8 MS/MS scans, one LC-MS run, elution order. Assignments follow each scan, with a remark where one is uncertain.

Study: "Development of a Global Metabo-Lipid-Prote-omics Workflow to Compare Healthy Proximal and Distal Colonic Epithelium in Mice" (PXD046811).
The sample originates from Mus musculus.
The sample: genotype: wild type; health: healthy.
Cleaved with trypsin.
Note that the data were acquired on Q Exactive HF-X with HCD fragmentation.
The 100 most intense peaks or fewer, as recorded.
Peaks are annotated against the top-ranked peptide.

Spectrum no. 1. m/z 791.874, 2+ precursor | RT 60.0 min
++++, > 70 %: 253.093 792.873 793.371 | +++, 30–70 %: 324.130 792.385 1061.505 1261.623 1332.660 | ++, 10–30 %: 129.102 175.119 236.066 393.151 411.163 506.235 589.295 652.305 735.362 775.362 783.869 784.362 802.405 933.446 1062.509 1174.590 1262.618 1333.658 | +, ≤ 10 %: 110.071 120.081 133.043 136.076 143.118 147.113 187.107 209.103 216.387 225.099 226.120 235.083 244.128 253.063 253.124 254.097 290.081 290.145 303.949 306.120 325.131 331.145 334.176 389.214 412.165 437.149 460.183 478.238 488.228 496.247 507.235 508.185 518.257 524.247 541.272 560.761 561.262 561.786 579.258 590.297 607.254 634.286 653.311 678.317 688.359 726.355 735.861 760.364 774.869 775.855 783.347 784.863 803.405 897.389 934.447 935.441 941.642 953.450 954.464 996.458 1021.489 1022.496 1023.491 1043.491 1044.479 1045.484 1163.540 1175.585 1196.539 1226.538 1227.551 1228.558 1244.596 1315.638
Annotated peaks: no assignments
Top candidate: no confident match
Neutral mass: 1581.733 Da

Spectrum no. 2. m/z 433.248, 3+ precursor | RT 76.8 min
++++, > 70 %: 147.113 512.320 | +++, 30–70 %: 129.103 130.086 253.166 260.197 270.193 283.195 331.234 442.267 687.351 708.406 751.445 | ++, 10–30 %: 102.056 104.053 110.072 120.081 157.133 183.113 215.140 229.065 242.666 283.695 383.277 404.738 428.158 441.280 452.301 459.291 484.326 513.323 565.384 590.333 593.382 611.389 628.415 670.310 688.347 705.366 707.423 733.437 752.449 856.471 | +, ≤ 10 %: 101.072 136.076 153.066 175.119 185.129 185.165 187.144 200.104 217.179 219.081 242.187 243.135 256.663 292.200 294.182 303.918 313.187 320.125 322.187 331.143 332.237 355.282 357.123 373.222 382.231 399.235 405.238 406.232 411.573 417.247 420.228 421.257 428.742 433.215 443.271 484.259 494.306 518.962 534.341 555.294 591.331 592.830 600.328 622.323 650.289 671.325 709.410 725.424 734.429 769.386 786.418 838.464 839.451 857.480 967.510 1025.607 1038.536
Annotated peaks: 512.320 b4, 147.113 y1, 331.234 y3, 129.103 y1-H2O, 130.086 y1-NH3, 442.267 y4-NH3, 253.166 b2-NH3, 687.351 y6, 708.406 b6, 270.193 b2, 260.197 y2, 104.053 immonium M, 459.291 y4, 383.277 b3, 513.323 b4 M+1, 593.382 b5-H2O, 484.326 a4, 157.133 internal AL-CO, 102.056 immonium E, 590.333 y5, 441.280 y4-H2O, 611.389 b5, 428.158 internal N[Ammonia-loss]MQA, 229.065 internal N[Ammonia-loss]M, 215.140 internal LE-CO, 256.663 b4(2+), 786.418 y7, 357.123 internal N[Ammonia-loss]MQ, 709.410 b6 M+1, 101.072 immonium Q, 355.282 a3, 839.451 b7, 332.237 y3 M+1, 399.235 internal RLE, 443.271 y4-NH3 M+1, 484.259 b8(2+), 420.228 b7(2+), 242.187 y2-H2O, 331.143 internal MQA, 1038.536 b9, 185.129 internal AL, 494.306 b4-H2O, 591.331 y5 M+1, 243.135 internal LE, 313.187 internal QAL, 769.386 y7-NH3, 200.104 internal QA, 592.830 y10(2+), 967.510 b8
Top candidate: LRLEVN[Ammonia-loss]MQALK
Conf.: moderate, 75%
Close rivals: something unlisted (very low, 25%)
Neutral mass: 1296.722 Da

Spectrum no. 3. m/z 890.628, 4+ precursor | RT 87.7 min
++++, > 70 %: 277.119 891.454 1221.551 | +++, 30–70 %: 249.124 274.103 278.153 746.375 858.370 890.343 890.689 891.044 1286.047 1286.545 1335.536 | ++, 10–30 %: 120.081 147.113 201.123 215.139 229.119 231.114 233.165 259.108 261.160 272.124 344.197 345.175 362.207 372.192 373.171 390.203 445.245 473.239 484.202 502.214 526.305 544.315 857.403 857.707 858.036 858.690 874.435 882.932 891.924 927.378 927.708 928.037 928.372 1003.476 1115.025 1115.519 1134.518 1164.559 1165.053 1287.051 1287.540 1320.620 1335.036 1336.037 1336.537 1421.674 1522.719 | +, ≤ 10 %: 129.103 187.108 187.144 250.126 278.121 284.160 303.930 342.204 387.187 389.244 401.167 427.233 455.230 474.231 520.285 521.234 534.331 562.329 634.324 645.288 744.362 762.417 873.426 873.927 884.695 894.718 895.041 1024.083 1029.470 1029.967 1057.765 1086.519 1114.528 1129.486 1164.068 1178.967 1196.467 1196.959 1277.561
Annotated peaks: 277.119 b2, 249.124 a2, 1335.536 y23(2+) M+1, 1286.545 y23-H3PO4(2+) M+1, 274.103 internal TGD, 1286.047 y23-H3PO4(2+), 278.153 y2, 858.370 y30(4+), 1287.051 y23-H3PO4(2+) M+2, 1335.036 y23(2+), 1336.037 y23(2+) M+2, 502.214 internal EEDK, 473.239 b4-H2O, 259.108 b2-H2O, 120.081 immonium F, 373.171 internal EDK, 390.203 b3, 272.124 internal GDV, 372.192 b3-H2O, 1336.537 y23(2+) M+3, 147.113 y1, 362.207 a3, 129.103 y1-H2O, 278.121 b2 M+1, 401.167 internal GDVE, 645.288 b6-H2O, 387.187 internal ITGD, 762.417 y7, 744.362 b7-H2O, 1129.486 y20-H3PO4(2+), 250.126 a2 M+1, 634.324 y6, 521.234 y5
Top candidate: EFITGDVEPTDAESAWHS[Phospho]ENEEEDKLAGDMK
Conf.: low, 45%
Close rivals: EFITGDVEPTDAES[Phospho]AWHSENEEEDKLAGDMK (low, 40%); something unlisted (very low, 15%)
Organism: Mus musculus; Neutral mass: 3558.483 Da

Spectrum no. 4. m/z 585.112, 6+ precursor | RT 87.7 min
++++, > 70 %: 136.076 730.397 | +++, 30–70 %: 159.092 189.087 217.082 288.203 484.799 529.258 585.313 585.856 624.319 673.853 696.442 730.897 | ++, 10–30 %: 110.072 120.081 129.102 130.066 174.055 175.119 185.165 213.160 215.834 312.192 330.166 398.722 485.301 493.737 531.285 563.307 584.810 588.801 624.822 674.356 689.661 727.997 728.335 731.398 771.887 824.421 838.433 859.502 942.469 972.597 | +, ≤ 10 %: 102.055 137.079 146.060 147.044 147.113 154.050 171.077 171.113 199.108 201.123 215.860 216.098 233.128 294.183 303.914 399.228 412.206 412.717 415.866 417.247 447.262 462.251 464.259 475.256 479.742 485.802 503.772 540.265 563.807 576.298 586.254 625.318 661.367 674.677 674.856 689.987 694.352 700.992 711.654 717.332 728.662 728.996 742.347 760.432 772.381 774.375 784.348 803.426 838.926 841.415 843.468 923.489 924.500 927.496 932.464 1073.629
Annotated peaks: 136.076 immonium Y, 288.203 y2, 159.092 immonium W, 110.072 immonium H, 120.081 immonium F, 531.285 y4, 838.433 y12(2+), 175.119 y1, 728.335 y16(3+) M+1, 942.469 y7, 727.997 y16(3+), 689.661 y15(3+), 841.415 y6, 137.079 immonium Y M+1, 417.247 y3, 102.055 immonium E, 462.251 b8(2+), 923.489 b8, 540.265 y8(2+), 694.352 y5, 503.772 b9-H2O(2+), 233.128 a2, 924.500 b8 M+1, 412.206 y6-H2O(2+), 774.375 y11(2+)
Top candidate: YPIEHGIITNWDDM[Oxidation]EKIW[Dioxidation]HHTFYNELR
Conf.: moderate, 75%
Close rivals: something unlisted (very low, 25%)
Neutral mass: 3504.628 Da

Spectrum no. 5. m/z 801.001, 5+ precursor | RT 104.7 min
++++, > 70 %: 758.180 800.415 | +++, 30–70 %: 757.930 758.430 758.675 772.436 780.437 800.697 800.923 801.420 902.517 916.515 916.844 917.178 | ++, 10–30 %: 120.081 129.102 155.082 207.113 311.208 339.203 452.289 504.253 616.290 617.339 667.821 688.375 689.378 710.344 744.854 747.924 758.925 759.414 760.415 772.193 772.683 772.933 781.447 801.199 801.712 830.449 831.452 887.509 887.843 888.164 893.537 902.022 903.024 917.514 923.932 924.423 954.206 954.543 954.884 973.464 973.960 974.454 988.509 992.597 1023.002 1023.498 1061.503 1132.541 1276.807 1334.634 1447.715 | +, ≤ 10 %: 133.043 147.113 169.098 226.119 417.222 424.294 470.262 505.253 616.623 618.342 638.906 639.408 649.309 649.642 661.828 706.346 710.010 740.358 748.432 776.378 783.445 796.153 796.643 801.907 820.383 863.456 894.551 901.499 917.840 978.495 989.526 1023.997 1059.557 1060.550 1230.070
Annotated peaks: 780.437 y7, 129.102 y1-H2O, 973.960 b17(2+) M+1, 120.081 immonium F, 973.464 b17(2+), 1023.498 b18(2+) M+1, 893.537 y8, 1023.002 b18(2+), 974.454 b17(2+) M+2, 747.924 y15(2+), 616.290 b16(3+), 992.597 y9, 781.447 y7 M+1, 923.932 b16(2+), 1023.997 b18(2+) M+2, 147.113 y1, 978.495 y19(2+), 748.432 y15(2+) M+1, 616.623 b16(3+) M+1, 649.642 b17(3+) M+1, 863.456 y17(2+), 649.309 b17(3+), 169.098 b2-H2O, 783.445 y16(2+), 133.043 immonium C(cam)
Top candidate: SVHDNHFC[Carbamidomethyl]AVNPHFIAVVTEC[Carbamidomethyl]AGGGAFLVIPLHQTGK via the M+1 peak
Conf.: high, 90%
Backbone bonds with an ion: 10 of 36; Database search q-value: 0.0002; Organism: Mus musculus; Neutral mass: 3999.969 Da (M+1 peak); Residues the ladder does not order: S1-A16, T19-E20, G23-L28, P31-G36

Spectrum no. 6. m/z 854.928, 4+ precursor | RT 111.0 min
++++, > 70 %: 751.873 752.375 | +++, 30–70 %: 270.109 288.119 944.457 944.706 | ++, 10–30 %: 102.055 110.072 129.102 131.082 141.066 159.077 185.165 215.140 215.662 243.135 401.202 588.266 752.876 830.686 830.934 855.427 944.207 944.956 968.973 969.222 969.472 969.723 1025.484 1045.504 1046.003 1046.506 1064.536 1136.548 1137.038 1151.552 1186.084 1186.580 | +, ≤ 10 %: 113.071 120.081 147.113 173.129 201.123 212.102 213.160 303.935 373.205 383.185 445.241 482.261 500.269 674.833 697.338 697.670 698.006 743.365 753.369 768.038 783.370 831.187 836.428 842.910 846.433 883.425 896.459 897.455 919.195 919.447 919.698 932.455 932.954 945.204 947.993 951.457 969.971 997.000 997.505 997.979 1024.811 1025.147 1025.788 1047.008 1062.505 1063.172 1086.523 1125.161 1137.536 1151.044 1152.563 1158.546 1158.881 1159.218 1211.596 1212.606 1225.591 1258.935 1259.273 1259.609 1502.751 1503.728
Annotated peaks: 102.055 immonium E, 110.072 immonium H, 129.102 y1-H2O, 185.165 a2, 1211.596 y23(2+), 896.459 b8, 445.241 y5, 897.455 b8 M+1, 147.113 y1, 120.081 immonium F, 213.160 b2, 383.185 b7-H2O(2+), 783.370 b7
Top candidate: VIHDNFGIVEGLMTTVHAITATQKT[Phospho]VDGPSGK
Conf.: very low, 15%
Close rivals: VIHDNFGIVEGLMTTVHAIT[Phospho]ATQKTVDGPSGK (very low, 10%); VIHDNFGIVEGLMTTVHAITAT[Phospho]QKTVDGPSGK (very low, 5%); VIHDNFGIVEGLMTT[Phospho]VHAITATQKTVDGPSGK (very low, 5%); something unlisted (moderate, 65%)
Neutral mass: 3415.683 Da

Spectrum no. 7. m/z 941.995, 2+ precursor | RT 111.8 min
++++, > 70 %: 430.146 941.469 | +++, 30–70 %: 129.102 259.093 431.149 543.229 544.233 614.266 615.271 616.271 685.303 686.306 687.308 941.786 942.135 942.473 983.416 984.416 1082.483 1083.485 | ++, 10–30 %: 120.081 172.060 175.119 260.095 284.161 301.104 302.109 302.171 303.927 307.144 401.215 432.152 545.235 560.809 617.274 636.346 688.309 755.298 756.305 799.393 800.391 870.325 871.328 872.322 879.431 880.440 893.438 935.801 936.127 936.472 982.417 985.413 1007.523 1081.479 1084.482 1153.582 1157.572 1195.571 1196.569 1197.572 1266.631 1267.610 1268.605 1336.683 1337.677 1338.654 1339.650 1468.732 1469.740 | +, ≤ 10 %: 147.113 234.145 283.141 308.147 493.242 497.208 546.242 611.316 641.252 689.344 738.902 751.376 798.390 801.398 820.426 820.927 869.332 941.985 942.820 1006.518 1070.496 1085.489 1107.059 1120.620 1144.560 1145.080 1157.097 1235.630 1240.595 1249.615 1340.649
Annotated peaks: 284.161 b3-H2O, 120.081 immonium F, 1468.732 y12, 1337.677 y11-NH3 M+1, 1336.683 y11-NH3, 175.119 y1, 1469.740 y12 M+1, 401.215 y3, 1153.582 y9, 893.438 y7, 302.171 b3, 1006.518 y8
Top candidate: STLIN[Deamidated]SLFLTDLYPER
Conf.: high, 90%
Backbone bonds with an ion: 7 of 15; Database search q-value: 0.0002; Organism: Mus musculus; Neutral mass: 1881.975 Da; Residues the ladder does not order: S1-L3, N5-L7, T10-Y13, P14-E15

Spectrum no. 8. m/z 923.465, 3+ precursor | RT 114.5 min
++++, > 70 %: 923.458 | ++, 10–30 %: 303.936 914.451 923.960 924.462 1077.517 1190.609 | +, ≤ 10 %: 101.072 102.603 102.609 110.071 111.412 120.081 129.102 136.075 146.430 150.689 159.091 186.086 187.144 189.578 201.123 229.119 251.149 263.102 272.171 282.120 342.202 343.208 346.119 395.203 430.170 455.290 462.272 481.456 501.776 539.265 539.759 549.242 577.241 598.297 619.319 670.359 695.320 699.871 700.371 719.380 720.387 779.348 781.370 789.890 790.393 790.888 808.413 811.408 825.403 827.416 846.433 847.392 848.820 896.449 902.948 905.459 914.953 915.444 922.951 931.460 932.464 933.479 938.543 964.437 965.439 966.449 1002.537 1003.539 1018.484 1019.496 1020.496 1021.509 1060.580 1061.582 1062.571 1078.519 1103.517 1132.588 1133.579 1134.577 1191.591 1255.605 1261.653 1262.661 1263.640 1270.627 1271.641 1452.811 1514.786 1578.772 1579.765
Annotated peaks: 923.458 prec(3+), 1190.609 b11, 1077.517 b10, 964.437 b9, 1002.537 y8, 789.890 y12(2+), 1578.772 y12, 619.319 b6, 129.102 y1-H2O, 120.081 immonium F, 1270.627 b12-NH3, 1579.765 y12 M+1, 1078.519 b10 M+1, 1263.640 y10, 1003.539 y8 M+1, 346.119 internal C[Carbamidomethyl]GQ, 965.439 b9 M+1, 790.393 y12(2+) M+1, 1514.786 y12-CH4SO, 1271.641 b12-NH3 M+1, 670.359 internal PLLM[Oxidation]QA, 932.464 b16(2+), 539.265 b10(2+), 790.888 y12(2+) M+2, 577.241 internal PW[Dioxidation]NF, 430.170 internal PW[Dioxidation]N, 966.449 b9 M+2, 501.776 y8(2+), 938.543 y8-CH4SO, 846.433 y13(2+), 779.348 b7, 110.071 immonium H, 1132.588 y9-NH3, 781.370 y12-NH3(2+), 159.091 immonium W, 101.072 immonium Q
Top candidate: HEPVGVC[Carbamidomethyl]GQIIPW[Dioxidation]NFPLLM[Oxidation]QAWK
Conf.: very low, 30%
Close rivals: HEPVGVC[Carbamidomethyl]GQIIPW[Dioxidation]NFP[Oxidation]LLMQAWK (very low, 5%); something unlisted (moderate, 65%)
Neutral mass: 2767.373 Da